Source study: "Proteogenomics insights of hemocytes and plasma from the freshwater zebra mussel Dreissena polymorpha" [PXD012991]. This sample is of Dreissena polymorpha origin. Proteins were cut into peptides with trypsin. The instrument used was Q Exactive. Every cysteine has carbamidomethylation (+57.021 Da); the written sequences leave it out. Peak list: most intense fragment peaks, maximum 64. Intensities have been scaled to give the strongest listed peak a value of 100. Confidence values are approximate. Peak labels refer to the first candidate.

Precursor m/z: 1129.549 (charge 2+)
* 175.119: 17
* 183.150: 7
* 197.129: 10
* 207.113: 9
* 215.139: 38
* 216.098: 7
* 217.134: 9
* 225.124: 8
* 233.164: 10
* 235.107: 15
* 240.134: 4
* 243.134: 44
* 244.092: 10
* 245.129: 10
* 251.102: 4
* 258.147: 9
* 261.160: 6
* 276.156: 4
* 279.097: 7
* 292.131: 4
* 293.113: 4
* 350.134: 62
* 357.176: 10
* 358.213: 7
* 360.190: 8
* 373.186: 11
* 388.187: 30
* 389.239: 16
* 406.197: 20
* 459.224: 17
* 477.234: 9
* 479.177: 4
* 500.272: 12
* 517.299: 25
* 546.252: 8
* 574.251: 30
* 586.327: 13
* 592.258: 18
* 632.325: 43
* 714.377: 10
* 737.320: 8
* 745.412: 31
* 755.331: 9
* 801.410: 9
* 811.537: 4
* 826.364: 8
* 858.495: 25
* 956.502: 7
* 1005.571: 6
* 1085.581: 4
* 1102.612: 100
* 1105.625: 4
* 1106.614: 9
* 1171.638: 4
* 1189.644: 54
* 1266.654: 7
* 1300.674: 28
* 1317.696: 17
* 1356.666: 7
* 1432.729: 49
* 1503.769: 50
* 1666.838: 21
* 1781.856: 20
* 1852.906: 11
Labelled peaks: y2 +EK 276.156; y3 +L 389.239; y4 +Q 517.299; y5 +D 632.325; y6 +L 745.412; y7 +L 858.495; y8 +F 1005.571; y9 +P 1102.612; y10 +S 1189.644; y11 +Q 1317.696; y12 +D 1432.729; y13 +A 1503.769; y14 +Y 1666.838; y15 +D 1781.856; y16 +A 1852.906; b2 +EL 243.134; b3 +Y 406.197; b4 +A 477.234; b5 +D 592.258; b6 +Y 755.331; b7 +A 826.364; y2-H2O 258.147; y4-NH3 500.272; y9-NH3 1085.581; y10-H2O 1171.638; y10-H2O(2+) 586.327; y11-NH3 1300.674; b2-H2O 225.124; b3-H2O 388.187; b4-H2O 459.224; b5-H2O 574.251; b6-H2O 737.320; a2 215.139; int YA-CO 207.113; int QS 216.098; int PF-CO 217.134; int FL-CO 233.164; int YA 235.107; int DQ 244.092; int PF 245.129; int DY-CO 251.102; int FL 261.160; int DY 279.097; int YAD 350.134; int LDQ 357.176; int PFL 358.213; int PFLLDQ 714.377
Ranking:
1. ELYADYADQSPFLLDQLEK (prob. 0.99)
Intensity explained: 88%; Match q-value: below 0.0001; Species: Dreissena polymorpha; Measured neutral mass: 2257.083 Da